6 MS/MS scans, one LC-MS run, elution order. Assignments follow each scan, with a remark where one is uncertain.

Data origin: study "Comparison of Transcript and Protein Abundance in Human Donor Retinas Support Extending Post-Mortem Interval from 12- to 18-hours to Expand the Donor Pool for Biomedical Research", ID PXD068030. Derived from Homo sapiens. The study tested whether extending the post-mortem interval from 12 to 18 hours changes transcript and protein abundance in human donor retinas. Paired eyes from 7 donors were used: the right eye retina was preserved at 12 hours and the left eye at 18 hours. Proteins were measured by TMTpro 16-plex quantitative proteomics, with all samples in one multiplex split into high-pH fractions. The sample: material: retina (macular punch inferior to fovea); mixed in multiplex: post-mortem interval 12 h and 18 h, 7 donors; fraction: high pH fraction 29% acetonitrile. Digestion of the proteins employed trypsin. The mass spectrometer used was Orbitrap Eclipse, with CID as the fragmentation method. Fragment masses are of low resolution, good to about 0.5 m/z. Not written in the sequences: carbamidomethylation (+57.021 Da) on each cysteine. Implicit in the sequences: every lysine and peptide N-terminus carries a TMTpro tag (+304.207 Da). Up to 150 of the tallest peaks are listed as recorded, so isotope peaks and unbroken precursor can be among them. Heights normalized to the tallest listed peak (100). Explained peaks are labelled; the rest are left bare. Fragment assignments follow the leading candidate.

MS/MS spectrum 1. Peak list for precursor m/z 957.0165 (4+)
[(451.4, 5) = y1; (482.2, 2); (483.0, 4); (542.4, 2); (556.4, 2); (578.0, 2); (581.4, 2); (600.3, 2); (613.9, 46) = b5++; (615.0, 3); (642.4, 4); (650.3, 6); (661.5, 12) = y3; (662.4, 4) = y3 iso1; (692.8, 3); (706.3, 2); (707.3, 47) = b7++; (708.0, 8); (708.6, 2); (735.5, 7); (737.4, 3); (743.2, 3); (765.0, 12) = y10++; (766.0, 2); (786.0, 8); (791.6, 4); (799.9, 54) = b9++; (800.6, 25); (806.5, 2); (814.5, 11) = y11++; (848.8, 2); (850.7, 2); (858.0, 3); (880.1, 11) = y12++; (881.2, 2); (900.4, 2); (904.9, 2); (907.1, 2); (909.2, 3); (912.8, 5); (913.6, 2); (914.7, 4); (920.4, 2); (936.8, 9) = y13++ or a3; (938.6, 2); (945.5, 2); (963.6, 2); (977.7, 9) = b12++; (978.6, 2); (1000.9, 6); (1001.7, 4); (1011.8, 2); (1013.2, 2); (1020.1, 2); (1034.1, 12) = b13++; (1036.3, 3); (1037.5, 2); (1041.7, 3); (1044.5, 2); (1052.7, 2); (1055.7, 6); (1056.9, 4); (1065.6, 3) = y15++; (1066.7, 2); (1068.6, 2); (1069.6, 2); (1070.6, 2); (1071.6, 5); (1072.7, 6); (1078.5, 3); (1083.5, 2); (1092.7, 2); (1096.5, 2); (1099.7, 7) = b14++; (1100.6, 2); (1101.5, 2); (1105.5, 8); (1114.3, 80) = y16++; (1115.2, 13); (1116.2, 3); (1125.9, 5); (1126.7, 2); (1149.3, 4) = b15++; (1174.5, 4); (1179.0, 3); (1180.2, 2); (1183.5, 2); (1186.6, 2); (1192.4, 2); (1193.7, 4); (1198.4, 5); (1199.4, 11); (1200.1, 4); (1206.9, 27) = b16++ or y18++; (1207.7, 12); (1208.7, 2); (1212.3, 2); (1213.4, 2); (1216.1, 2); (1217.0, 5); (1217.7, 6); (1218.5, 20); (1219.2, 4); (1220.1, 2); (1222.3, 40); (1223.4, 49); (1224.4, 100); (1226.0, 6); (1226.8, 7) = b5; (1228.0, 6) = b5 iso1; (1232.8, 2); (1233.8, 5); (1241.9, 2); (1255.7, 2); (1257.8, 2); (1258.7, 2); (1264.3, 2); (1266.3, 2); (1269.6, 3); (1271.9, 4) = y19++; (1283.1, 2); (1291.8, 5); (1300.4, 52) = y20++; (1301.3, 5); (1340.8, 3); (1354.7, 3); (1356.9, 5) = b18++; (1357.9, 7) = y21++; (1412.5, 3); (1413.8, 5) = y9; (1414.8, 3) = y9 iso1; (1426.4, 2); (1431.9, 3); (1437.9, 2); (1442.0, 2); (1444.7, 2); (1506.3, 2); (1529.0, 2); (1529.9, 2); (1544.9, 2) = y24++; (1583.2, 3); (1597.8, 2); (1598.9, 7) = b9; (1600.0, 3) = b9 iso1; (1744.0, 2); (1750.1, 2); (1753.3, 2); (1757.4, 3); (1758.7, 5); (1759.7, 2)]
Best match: KLNFN(deam)GEGEPEELMVDNWRPAQPLK
Est. probability: 95%
Could also be: none
Error: -0.5 ppm | Backbone bonds with an ion: 15 of 24 | Neutral mass: 3824.037 Da

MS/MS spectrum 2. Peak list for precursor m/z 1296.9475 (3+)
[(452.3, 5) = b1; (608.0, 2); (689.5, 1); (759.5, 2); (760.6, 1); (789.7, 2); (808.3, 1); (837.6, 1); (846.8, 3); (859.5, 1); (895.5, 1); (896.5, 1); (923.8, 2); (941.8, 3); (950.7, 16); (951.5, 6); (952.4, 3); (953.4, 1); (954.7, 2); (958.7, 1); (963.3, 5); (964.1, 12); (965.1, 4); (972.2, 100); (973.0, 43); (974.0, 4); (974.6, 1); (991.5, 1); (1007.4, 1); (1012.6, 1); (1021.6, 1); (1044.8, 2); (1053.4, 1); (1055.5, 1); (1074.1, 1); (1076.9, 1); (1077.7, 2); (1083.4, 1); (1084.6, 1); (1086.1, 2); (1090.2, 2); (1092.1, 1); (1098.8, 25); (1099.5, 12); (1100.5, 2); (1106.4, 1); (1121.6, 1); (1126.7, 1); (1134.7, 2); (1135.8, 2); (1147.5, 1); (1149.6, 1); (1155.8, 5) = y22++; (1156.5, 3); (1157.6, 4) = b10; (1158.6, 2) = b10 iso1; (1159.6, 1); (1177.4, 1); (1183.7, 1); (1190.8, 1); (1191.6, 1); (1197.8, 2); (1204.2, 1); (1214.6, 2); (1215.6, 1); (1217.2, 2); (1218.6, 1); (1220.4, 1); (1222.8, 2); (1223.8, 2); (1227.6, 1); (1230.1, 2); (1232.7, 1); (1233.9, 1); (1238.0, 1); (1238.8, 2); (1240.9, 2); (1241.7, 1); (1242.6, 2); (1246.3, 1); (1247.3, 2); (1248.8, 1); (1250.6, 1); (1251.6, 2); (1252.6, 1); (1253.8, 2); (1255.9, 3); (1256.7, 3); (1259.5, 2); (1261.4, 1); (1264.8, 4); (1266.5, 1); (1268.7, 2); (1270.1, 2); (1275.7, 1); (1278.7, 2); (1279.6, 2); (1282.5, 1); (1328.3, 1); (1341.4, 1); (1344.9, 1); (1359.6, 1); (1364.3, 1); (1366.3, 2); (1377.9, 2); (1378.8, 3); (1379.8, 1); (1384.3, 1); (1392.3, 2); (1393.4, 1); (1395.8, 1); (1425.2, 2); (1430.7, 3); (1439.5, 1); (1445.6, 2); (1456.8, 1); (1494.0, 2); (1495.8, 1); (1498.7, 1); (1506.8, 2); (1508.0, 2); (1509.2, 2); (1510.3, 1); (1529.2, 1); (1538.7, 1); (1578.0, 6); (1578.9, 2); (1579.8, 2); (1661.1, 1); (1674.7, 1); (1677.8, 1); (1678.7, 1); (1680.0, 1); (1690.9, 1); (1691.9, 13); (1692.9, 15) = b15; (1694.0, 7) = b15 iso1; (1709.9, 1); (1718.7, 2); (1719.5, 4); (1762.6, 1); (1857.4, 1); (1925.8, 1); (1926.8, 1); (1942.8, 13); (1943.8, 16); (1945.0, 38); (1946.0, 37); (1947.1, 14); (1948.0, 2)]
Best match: FPPLGGGGGIGYEAN(deam)PGVPPATMSGSMMGSDMRTER isolated at M+2
Est. probability: 85%
Could also be: none
Backbone bonds with an ion: 4 of 35 | Neutral mass: 3887.821 Da (M+2 peak)

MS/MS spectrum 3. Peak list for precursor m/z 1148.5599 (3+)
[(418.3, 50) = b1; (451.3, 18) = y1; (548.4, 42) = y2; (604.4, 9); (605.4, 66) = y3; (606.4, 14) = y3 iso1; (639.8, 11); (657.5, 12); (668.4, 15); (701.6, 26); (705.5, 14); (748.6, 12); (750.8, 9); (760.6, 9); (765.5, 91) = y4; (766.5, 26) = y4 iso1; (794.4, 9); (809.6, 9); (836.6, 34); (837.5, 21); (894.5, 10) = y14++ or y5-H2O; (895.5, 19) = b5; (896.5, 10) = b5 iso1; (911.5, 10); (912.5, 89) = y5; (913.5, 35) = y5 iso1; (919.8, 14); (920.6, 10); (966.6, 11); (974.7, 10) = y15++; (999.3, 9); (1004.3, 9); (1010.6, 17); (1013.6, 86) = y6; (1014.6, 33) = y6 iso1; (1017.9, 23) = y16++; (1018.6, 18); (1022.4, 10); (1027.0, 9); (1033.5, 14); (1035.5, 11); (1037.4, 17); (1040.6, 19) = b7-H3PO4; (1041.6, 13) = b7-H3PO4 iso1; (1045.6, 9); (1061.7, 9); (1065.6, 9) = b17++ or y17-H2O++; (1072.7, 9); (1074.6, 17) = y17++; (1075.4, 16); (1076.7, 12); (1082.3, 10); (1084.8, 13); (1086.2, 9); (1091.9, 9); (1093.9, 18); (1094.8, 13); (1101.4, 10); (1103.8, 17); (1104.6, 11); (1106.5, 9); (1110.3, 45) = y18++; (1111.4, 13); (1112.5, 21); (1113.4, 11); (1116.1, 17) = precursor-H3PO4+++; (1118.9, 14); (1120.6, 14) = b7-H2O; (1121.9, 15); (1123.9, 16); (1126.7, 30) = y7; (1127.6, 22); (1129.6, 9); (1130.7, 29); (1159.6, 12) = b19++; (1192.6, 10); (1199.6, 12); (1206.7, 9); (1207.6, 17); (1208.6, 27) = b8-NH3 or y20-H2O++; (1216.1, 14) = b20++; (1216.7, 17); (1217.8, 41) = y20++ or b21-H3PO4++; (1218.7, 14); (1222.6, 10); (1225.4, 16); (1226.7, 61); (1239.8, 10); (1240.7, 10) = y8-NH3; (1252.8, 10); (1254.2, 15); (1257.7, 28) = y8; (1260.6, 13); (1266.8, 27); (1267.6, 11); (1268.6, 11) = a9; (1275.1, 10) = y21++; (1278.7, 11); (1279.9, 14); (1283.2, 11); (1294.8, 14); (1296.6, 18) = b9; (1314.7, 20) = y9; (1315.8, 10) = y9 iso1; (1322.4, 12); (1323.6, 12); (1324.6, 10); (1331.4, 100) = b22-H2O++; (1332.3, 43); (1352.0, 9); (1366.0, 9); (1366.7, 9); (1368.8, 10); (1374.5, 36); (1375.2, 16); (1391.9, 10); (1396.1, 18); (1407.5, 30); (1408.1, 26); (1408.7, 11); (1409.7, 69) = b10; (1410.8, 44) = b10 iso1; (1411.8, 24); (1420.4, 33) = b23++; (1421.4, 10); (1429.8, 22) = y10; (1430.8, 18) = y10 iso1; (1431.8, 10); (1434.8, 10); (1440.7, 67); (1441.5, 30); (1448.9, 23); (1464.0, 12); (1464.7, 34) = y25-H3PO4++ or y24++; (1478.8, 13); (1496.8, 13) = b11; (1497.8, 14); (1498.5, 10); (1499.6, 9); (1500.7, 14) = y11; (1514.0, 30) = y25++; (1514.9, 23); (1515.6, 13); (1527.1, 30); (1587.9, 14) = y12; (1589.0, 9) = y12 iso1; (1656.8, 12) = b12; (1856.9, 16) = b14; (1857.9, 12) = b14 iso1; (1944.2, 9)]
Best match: LPS(ph)NVDQSALSCSLSADGMLTFCGPK
Est. probability: 90%
Could also be: none
Error: +3.2 ppm | Backbone bonds with an ion: 19 of 25 | Neutral mass: 3442.658 Da

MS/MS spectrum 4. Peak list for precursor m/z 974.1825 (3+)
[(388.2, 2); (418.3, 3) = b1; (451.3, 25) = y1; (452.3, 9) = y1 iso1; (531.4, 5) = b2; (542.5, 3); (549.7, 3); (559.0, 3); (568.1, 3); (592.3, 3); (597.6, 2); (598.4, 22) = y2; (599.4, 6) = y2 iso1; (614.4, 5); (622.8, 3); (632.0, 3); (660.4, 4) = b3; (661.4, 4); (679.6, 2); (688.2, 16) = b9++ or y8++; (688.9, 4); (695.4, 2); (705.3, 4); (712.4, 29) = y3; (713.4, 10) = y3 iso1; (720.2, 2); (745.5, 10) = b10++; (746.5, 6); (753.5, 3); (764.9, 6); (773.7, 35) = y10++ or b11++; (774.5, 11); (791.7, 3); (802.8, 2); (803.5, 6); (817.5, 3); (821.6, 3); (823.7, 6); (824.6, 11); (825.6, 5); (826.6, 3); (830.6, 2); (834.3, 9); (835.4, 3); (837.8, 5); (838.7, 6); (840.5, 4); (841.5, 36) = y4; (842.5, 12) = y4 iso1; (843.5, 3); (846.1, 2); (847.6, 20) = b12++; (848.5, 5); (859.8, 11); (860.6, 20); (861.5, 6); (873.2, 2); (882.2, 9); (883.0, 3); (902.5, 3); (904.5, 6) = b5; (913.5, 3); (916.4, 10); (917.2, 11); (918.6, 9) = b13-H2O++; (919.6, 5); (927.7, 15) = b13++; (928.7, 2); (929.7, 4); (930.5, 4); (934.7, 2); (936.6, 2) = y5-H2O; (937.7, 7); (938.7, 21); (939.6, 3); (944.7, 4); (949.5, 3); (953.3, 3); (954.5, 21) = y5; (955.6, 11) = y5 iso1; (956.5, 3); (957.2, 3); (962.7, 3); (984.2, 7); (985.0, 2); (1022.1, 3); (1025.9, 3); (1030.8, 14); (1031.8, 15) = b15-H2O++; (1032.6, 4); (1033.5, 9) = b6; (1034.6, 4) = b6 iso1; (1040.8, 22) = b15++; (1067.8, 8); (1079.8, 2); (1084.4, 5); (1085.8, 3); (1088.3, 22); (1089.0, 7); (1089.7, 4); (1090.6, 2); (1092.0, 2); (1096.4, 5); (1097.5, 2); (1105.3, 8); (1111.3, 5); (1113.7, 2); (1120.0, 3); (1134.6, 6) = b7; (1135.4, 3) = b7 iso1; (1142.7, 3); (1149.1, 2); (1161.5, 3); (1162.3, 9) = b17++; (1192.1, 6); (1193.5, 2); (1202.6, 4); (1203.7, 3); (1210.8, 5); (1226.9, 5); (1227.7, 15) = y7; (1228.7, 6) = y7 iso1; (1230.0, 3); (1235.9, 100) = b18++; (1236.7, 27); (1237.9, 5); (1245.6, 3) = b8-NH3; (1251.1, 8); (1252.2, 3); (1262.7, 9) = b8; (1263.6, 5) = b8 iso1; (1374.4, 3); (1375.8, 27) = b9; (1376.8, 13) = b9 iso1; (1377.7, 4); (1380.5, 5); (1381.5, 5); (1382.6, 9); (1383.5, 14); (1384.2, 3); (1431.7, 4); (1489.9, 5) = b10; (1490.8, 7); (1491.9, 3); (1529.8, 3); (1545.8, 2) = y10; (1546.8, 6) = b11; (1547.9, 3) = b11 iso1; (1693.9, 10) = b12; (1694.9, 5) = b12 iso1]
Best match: LLEN(deam)EETQINGFCIIENFK
Est. probability: 80%
Could also be: none
Neutral mass: 2919.526 Da

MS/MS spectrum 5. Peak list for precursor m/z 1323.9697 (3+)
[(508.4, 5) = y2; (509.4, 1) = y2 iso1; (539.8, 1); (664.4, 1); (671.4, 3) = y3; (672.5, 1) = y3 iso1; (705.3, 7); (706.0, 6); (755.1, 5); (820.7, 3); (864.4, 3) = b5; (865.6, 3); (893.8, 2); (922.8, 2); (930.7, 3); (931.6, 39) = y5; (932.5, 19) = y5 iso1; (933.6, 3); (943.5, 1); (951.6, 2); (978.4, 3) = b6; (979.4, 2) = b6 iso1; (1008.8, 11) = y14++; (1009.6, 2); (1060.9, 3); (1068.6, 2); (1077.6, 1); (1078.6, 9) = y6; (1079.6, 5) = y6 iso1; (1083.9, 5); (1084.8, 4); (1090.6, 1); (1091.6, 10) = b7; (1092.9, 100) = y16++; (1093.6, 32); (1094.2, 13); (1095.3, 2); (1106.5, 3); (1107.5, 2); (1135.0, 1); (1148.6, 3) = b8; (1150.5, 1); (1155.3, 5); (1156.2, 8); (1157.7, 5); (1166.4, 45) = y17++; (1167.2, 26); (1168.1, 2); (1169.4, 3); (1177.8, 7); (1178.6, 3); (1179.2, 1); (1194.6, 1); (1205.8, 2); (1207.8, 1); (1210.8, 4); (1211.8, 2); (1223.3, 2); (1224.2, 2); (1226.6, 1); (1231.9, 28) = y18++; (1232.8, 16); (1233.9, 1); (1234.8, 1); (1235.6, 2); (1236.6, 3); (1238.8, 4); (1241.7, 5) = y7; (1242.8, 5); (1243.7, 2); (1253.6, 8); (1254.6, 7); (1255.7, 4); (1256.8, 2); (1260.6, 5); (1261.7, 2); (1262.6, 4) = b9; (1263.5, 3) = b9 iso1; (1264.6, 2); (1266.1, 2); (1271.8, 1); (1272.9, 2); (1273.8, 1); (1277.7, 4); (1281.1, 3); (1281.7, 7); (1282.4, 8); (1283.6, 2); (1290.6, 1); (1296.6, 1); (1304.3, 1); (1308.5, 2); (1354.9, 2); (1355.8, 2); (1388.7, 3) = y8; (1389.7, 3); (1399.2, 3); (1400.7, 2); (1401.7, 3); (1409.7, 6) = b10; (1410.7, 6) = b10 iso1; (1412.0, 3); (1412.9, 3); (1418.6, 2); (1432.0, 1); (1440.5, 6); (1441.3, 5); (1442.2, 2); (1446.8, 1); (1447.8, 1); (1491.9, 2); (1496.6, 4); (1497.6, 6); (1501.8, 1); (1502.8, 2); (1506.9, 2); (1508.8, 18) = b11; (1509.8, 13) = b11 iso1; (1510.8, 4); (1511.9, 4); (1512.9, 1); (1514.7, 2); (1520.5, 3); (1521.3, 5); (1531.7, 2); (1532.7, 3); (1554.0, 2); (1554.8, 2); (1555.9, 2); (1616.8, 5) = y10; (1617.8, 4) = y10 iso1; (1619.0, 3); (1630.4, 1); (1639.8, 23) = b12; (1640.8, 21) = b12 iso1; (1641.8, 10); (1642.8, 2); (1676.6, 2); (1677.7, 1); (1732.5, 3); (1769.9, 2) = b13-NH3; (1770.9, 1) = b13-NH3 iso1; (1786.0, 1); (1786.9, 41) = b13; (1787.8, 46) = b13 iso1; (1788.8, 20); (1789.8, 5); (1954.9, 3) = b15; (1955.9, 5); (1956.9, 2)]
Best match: DEDAENLGNFVMFPAN(deam)GNIDLM(ox)YFPYYGK
Est. probability: 80%
Could also be: DEDAENLGNFVMFPANGN(deam)IDLM(ox)YFPYYGK (confidence 15%)
The site of the modification is ambiguous.
Neutral mass: 3968.887 Da

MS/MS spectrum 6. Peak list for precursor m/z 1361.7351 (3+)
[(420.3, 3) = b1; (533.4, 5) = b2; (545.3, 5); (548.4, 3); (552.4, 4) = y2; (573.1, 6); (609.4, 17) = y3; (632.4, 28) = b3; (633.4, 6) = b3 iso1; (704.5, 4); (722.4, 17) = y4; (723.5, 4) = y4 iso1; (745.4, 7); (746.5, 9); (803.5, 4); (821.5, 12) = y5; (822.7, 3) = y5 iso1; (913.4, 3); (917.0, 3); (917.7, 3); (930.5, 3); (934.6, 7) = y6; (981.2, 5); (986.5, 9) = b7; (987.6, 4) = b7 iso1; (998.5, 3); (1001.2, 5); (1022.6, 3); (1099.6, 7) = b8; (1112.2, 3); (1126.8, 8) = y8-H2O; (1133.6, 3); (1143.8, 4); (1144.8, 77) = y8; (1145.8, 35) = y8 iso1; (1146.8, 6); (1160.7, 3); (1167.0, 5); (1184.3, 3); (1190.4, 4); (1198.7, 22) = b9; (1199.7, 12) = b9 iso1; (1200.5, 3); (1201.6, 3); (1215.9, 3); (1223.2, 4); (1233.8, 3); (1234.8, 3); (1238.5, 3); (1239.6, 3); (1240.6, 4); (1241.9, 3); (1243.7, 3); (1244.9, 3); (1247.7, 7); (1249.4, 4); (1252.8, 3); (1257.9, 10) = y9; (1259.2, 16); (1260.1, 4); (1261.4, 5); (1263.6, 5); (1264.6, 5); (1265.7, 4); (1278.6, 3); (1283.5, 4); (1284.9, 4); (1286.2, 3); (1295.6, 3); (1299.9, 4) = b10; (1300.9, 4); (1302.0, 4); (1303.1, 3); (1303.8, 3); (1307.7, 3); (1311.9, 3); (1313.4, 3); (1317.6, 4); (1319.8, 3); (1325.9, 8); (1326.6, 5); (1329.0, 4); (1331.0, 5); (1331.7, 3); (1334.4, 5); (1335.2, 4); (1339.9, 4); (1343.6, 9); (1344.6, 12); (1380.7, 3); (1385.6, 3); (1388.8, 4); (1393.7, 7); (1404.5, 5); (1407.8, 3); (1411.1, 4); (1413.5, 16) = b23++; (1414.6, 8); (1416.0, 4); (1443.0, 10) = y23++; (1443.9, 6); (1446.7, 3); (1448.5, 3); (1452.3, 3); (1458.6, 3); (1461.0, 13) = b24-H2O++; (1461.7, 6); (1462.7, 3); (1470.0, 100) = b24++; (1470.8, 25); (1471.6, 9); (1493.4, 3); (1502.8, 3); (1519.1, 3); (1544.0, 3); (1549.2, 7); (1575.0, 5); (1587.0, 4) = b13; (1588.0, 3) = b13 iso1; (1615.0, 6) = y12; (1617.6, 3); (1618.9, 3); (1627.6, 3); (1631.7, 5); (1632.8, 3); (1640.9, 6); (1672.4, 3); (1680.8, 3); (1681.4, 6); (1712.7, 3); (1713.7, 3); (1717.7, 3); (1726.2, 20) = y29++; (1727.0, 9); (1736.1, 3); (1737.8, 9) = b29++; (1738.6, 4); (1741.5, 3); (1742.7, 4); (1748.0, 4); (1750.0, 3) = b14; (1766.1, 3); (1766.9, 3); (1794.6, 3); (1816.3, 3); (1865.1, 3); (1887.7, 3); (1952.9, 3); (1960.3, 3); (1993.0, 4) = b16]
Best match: DLVPTGVLVTN(deam)GDYDQEQFADNQIPLLVIGTK isolated at M+1
Est. probability: 85%
Could also be: none
Backbone bonds with an ion: 18 of 31 | Neutral mass: 4082.183 Da (M+1 peak)